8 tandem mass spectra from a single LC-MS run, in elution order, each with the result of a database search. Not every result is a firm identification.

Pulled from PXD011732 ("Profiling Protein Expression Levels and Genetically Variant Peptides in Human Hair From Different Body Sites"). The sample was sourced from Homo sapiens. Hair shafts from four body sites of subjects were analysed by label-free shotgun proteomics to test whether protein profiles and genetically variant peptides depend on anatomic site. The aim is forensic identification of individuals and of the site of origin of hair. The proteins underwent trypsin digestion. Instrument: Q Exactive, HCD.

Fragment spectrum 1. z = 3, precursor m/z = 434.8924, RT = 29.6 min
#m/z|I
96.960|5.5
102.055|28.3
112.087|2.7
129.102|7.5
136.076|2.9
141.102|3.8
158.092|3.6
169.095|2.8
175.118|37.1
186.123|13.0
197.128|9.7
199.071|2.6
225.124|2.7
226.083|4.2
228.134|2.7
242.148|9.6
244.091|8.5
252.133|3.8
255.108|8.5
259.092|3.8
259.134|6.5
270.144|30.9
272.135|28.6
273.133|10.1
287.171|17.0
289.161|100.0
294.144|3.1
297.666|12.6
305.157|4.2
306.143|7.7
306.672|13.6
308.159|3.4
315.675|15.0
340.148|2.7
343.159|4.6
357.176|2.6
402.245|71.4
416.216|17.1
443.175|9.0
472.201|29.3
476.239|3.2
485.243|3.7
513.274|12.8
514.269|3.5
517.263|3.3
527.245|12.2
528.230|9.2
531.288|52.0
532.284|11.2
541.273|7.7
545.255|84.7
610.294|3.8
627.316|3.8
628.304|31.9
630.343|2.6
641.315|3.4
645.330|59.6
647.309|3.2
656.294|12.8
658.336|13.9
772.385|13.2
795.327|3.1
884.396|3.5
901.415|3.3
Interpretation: (cam)-TKEEINELNR
How sure: more likely than not
Alternatives: TK(cam)EEINELNR (less likely)
Peak labels (top candidate): 102.055: E immonium, 112.087: R-NH3 immonium, 158.092: y1-NH3, 175.118: y1, 226.083: int NE-H2O, 228.134: int IN, 244.091: int NE, 259.092: int EE, 270.144: b2-NH3, 272.135: y2-NH3, 273.133: b4²⁺, 287.171: b2, 289.161: y2, 357.176: int EIN, 402.245: y3, 416.216: b3, 513.274: y4-H2O, 517.263: a4, 527.245: b4-H2O, 528.230: b4-NH3, 531.288: y4, 545.255: b4, 627.316: y5-H2O, 628.304: y5-NH3, 630.343: a5, 641.315: b5-NH3, 645.330: y5, 658.336: b5, 772.385: b6, 884.396: b7-NH3, 901.415: b7

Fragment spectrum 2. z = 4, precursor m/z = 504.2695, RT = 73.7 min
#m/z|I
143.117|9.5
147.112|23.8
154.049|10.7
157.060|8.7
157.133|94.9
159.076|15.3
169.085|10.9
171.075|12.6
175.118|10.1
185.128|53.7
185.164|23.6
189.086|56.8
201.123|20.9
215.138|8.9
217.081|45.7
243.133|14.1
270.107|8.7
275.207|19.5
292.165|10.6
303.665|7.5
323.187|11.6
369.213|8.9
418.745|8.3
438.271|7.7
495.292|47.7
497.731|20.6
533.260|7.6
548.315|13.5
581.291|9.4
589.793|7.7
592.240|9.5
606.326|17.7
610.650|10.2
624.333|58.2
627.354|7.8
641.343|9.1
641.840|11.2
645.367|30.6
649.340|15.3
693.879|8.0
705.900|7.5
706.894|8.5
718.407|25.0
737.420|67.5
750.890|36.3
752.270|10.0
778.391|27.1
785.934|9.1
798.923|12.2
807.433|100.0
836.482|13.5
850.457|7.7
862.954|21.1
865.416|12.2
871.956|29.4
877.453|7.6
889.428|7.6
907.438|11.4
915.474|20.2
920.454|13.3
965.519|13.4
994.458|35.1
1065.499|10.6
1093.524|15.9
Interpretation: LASELNH(cam)VQEVLEGYKK
How sure: more likely than not
Peak labels: 147.112: y1, 157.133: a2, 159.076: int AS, 185.128: b2, 189.086: int SE-CO, 215.138: int EL-CO, 217.081: int SE, 243.133: int EL, 275.207: y2, 292.165: int YK, 303.665: y5-H2O²⁺, 369.213: y6²⁺, 418.745: y7²⁺, 438.271: y3, 495.292: y4, 589.793: b10²⁺, 606.326: y5-H2O, 610.650: y15³⁺, 624.333: y5, 693.879: y11²⁺, 737.420: y6, 750.890: y12²⁺, 798.923: y13-NH3²⁺, 807.433: y13²⁺, 836.482: y7, 862.954: y14-H2O²⁺, 871.956: y14²⁺, 915.474: y15²⁺, 965.519: y8

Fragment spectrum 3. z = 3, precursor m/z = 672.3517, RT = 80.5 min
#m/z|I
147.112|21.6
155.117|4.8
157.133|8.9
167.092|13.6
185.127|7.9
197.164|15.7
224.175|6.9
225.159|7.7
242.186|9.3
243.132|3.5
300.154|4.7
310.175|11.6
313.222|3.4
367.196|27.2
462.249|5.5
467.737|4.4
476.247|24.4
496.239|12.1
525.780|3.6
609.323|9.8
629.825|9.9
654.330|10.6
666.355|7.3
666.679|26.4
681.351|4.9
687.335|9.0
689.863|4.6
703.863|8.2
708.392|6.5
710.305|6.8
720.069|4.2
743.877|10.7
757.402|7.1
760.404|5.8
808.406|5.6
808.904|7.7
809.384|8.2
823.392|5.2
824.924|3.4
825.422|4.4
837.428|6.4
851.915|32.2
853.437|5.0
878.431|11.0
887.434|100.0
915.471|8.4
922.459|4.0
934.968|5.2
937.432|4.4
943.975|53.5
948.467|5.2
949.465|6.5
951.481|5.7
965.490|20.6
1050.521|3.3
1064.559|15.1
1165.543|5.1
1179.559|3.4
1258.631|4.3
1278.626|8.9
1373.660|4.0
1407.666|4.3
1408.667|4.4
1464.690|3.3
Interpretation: LASELDH(cam)VQEVLEGYKK
How sure: about even
Alternatives: LASE(cam)LDHVQEVLEGYKK (less likely); LASELD(cam)HVQEVLEGYKK (less likely)
Peak labels (top candidate): 147.112: y1, 157.133: a2, 185.127: b2, 666.679: precursor-NH3³⁺, 823.392: b7, 922.459: b8, 934.968: b16²⁺, 951.481: y16²⁺, 1050.521: b9, 1179.559: b10, 1278.626: b11

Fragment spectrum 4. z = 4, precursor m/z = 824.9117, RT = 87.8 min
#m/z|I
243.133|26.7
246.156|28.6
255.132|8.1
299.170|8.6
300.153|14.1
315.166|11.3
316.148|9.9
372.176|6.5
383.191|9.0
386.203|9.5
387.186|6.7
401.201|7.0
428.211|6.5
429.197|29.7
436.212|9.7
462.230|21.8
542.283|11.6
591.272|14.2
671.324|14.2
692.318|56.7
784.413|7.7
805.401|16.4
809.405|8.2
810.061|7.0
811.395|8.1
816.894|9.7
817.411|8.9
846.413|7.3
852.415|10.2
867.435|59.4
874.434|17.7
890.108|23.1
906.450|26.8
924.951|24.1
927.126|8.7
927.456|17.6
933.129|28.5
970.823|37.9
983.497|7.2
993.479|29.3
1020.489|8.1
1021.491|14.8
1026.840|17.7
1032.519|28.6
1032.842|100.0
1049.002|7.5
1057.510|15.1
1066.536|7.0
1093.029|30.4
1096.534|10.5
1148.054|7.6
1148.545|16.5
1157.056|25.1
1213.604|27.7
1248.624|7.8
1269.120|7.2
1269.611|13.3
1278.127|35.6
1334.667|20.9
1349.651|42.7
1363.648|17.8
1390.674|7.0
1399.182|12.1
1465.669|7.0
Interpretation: TVN(deam)ALEIELQAQHN(deam)LRDSLENTLTESEAR
How sure: about even
Alternatives: TVNALEIELQAQHN(deam)LRDSLENTLTESEAR at M+1 (less likely); TVN(deam)ALEIELQAQHNLRDSLEN(deam)TLTESEAR (less likely)
Peak labels (top candidate): 243.133: int LE, 246.156: y2, 300.153: int N(deam)AL, 316.148: b3, 372.176: int EIE, 387.186: b4, 429.197: int N(deam)ALE, 462.230: y4, 591.272: y5, 692.318: y6, 805.401: y7, 809.405: y21³⁺, 852.415: y22³⁺, 867.435: y15²⁺, 890.108: y23³⁺, 906.450: y8, 924.951: y16²⁺, 933.129: y24³⁺, 970.823: y25³⁺, 993.479: y17²⁺, 1020.489: y9, 1032.842: y27³⁺, 1049.002: y18-NH3²⁺, 1057.510: y18²⁺, 1093.029: y19²⁺, 1148.054: y20-H2O²⁺, 1148.545: y20-NH3²⁺, 1157.056: y20²⁺, 1213.604: y21²⁺, 1269.120: y22-H2O²⁺, 1269.611: y22-NH3²⁺, 1278.127: y22²⁺, 1334.667: y23²⁺, 1349.651: y12, 1390.674: y24-NH3²⁺, 1399.182: y24²⁺

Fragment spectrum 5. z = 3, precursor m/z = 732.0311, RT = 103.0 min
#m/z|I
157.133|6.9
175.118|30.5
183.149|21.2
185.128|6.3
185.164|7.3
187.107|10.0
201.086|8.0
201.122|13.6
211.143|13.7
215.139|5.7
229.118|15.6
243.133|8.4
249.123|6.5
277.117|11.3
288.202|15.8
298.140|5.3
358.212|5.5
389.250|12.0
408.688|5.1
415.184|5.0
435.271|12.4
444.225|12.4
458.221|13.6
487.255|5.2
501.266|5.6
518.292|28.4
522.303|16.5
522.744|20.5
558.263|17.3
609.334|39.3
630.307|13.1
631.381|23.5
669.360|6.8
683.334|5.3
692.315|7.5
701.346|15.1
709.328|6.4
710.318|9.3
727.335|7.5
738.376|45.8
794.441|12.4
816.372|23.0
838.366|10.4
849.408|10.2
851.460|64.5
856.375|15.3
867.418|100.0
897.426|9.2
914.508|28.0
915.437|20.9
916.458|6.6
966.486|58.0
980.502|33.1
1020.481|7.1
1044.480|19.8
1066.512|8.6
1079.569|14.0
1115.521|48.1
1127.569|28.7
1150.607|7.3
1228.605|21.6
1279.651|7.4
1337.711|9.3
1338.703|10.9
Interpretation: K(cm)SDLEANVEALVEESSFLR
How sure: more likely than not
Peak labels: 157.133: int AL-CO, 175.118: y1, 185.128: int AL, 201.086: int EA, 201.122: int DL-CO, 215.139: int LE-CO, 229.118: int DL, 243.133: int LE, 288.202: y2, 408.688: b7²⁺, 435.271: y3, 458.221: b8²⁺, 522.303: y4, 522.744: b9²⁺, 558.263: b10²⁺, 609.334: y5, 738.376: y6, 816.372: b7, 849.408: y7-H2O, 867.418: y7, 897.426: b8-H2O, 915.437: b8, 966.486: y8, 1044.480: b9, 1079.569: y9, 1115.521: b10, 1150.607: y10, 1228.605: b11, 1279.651: y11

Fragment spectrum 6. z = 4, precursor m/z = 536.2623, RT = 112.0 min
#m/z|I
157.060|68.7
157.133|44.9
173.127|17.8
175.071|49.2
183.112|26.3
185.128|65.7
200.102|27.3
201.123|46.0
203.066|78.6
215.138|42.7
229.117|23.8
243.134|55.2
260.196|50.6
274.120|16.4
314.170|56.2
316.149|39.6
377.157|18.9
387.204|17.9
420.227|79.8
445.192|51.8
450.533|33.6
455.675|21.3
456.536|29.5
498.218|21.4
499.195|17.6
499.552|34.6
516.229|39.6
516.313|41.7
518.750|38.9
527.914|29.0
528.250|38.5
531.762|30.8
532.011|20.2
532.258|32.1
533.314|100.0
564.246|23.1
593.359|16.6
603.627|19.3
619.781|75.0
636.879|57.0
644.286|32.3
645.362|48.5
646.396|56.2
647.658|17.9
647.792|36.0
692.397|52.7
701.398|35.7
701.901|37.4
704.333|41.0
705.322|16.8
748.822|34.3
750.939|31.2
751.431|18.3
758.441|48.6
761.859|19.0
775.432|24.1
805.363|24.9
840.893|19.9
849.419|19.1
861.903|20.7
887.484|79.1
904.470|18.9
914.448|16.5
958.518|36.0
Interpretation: SDLEAQVESLKEELLC(cam)LK plus a calcium ion in place of two protons (+37.947 Da), site not determined
How sure: about even
Alternatives: SDLEAQVESLKEELIC(cam)LK + a calcium ion in place of two protons (+37.947 Da) (site open) (about even)
Peak labels (top candidate): 175.071: a2, 203.066: b2, 260.196: y2, 314.170: int LEA, 316.149: b3, 387.204: int LLC(cam), 420.227: y3, 445.192: b4, 498.218: b5-H2O, 516.229: b5, 531.762: precursor-H2O⁴⁺, 532.011: precursor-NH3⁴⁺, 532.258: precursor-NH3⁴⁺ isotope, 533.314: y4, 619.781: b11²⁺, 644.286: b6, 646.396: y5, 748.822: b13²⁺, 775.432: y6, 805.363: b14²⁺, 849.419: y14²⁺, 861.903: b15²⁺, 904.470: y7

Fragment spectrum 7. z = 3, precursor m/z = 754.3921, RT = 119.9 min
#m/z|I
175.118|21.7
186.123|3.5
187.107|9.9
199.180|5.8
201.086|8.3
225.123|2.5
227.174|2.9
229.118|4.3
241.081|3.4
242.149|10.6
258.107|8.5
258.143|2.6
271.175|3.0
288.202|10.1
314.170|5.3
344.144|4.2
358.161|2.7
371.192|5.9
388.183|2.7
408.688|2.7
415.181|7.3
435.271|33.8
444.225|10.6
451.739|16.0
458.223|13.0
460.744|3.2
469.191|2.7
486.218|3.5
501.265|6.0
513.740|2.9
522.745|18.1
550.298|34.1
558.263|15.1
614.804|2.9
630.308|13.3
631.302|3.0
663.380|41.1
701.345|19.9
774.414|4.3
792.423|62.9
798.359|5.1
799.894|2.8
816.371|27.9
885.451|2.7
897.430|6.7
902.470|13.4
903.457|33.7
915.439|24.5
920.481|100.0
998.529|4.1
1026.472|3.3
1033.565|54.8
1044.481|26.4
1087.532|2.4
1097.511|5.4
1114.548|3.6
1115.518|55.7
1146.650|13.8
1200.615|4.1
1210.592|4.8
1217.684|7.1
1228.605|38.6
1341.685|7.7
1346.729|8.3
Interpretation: K(cm)SDLEANVEALIQEIDFLR
How sure: more likely than not
Peak labels: 175.118: y1, 199.180: int LI-CO, 201.086: int EA, 227.174: int LI, 229.118: int DL, 242.149: int IQ, 258.107: int QE, 271.175: y2-NH3, 288.202: y2, 314.170: int LEA, 358.161: int DLE, 371.192: int IQE, 408.688: b7²⁺, 435.271: y3, 451.739: y7-H2O²⁺, 458.223: b8²⁺, 460.744: y7²⁺, 486.218: int QEID, 513.740: b9-H2O²⁺, 522.745: b9²⁺, 550.298: y4, 558.263: b10²⁺, 614.804: b11²⁺, 663.380: y5, 774.414: y6-H2O, 792.423: y6, 798.359: b7-H2O, 799.894: b14²⁺, 816.371: b7, 897.430: b8-H2O, 902.470: y7-H2O, 903.457: y7-NH3, 915.439: b8, 920.481: y7, 1026.472: b9-H2O, 1033.565: y8, 1044.481: b9, 1097.511: b10-H2O, 1115.518: b10, 1146.650: y9, 1200.615: a11, 1210.592: b11-H2O, 1217.684: y10, 1228.605: b11, 1341.685: b12, 1346.729: y11

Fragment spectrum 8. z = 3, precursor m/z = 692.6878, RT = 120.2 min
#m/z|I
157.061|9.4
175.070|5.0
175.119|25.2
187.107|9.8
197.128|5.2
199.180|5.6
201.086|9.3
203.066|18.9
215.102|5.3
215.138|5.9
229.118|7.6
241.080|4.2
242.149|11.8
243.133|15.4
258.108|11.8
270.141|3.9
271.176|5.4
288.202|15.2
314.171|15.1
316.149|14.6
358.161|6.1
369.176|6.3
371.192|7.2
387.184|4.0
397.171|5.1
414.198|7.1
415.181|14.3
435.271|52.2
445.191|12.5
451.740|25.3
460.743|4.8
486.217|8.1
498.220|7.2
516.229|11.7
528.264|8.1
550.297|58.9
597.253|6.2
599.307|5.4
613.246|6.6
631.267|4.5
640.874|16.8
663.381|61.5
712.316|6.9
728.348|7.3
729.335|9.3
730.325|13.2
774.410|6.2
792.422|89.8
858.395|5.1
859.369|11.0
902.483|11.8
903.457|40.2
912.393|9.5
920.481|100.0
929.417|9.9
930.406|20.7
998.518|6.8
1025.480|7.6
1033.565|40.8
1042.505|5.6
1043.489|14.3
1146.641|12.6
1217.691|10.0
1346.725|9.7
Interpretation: SDLEAN(deam)VEALIQEIDFLR
How sure: almost certain
Mods: deamidation on N6; Intensity explained: 85%
Peak labels: 175.070: a2, 175.119: y1, 187.107: int N(deam)V-CO, 201.086: int EA, 203.066: b2, 215.102: int N(deam)V, 215.138: int LE-CO, 229.118: int DL, 242.149: int IQ, 243.133: int LE, 258.108: int QE, 271.176: y2-NH3, 288.202: y2, 314.171: int LEA, 316.149: b3, 358.161: int DLE, 371.192: int IQE, 415.181: int EAN(deam)V, 435.271: y3, 445.191: b4, 451.740: y7-H2O²⁺, 460.743: y7²⁺, 486.217: int QEID, 498.220: b5-H2O, 516.229: b5, 550.297: y4, 613.246: b6-H2O, 663.381: y5, 712.316: b7-H2O, 730.325: b7, 774.410: y6-H2O, 792.422: y6, 859.369: b8, 903.457: y7-NH3, 912.393: b9-H2O, 920.481: y7, 930.406: b9, 1025.480: b10-H2O, 1033.565: y8, 1043.489: b10, 1146.641: y9, 1217.691: y10, 1346.725: y11